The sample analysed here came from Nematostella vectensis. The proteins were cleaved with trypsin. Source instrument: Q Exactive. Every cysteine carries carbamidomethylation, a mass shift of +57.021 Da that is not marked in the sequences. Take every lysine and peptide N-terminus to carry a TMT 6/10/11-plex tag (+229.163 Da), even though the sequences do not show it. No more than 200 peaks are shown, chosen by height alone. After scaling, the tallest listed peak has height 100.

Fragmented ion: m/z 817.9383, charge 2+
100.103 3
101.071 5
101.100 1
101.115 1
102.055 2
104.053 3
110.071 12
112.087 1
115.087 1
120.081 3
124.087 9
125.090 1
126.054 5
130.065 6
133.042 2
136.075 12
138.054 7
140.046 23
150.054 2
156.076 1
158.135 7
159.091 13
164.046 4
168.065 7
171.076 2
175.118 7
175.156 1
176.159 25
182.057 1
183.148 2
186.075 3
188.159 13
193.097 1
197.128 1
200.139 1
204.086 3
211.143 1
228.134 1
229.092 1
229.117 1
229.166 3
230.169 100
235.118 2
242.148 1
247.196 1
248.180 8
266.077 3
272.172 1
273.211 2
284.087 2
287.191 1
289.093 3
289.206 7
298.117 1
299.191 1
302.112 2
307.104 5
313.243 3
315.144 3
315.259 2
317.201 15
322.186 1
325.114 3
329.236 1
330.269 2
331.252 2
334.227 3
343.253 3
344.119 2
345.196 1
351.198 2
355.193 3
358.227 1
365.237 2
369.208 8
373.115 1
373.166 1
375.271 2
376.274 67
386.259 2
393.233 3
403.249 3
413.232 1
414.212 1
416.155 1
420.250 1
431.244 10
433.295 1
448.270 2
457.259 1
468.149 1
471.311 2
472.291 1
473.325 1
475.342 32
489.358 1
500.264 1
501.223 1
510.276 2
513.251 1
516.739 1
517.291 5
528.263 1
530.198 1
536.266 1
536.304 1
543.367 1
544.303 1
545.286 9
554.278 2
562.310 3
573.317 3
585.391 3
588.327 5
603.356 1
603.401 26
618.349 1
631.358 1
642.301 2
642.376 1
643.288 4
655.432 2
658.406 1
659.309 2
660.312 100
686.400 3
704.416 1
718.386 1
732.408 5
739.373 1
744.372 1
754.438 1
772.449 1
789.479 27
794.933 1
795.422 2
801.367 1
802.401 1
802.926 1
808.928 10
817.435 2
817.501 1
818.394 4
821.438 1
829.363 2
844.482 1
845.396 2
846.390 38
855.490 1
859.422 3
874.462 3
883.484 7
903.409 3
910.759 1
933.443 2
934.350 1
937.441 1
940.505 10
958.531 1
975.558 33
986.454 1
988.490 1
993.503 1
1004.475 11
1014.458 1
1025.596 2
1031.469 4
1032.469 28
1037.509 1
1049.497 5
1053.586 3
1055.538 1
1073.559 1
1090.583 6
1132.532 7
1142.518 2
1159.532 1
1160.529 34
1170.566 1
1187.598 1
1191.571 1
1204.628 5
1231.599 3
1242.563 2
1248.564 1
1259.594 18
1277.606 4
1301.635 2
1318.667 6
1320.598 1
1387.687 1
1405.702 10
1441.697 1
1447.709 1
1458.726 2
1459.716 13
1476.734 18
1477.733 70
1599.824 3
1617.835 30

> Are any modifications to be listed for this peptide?
None.

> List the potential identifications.
SNNDWWQVK (prob. 0.99)

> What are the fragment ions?
y1 376.274
y2 475.342
y3 603.401
y4 789.479
y5 975.558
y6 1090.583
y7 1204.628
y8 1318.667
b1 317.201
b2 431.244
b3 545.286
b4 660.312
b5 846.390
b6 1032.469
b7 1160.529
b8 1259.594
y3-H2O 585.391
y4-NH3 772.449
y5-NH3 958.531
y6-NH3 1073.559
y7-NH3 1187.598
y8-NH3 1301.635
b2-H2O 413.232
b2-NH3 414.212
b3-NH3 528.263
b4-H2O 642.301
b4-NH3 643.288
b5-NH3 829.363
b6-H2O 1014.458
b7-H2O 1142.518
b8-NH3 1242.563
a1 289.206
a2 403.249
a3 517.291
a5 818.394
a6 1004.475
a7 1132.532
a8 1231.599
prec-H2O^2+ 808.928
internal-QV-CO 200.139
internal-QV 228.134
internal-NN 229.092
internal-DW 302.112
internal-WQ 315.144
internal-NND 344.119
internal-WW 373.166
internal-NDW 416.155
internal-WWQ 501.223
internal-NNDW 530.198
imm(Q) 101.071
imm(W) 159.091
intact tag 230.169

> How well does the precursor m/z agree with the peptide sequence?
Computed m/z 817.9382, giving +0.1 ppm error.

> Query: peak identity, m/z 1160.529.
At m/z 1160.529: b7, corresponding to the first 7 residues (SNNDWWQ), charge 1+.

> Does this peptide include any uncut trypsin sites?
There are none.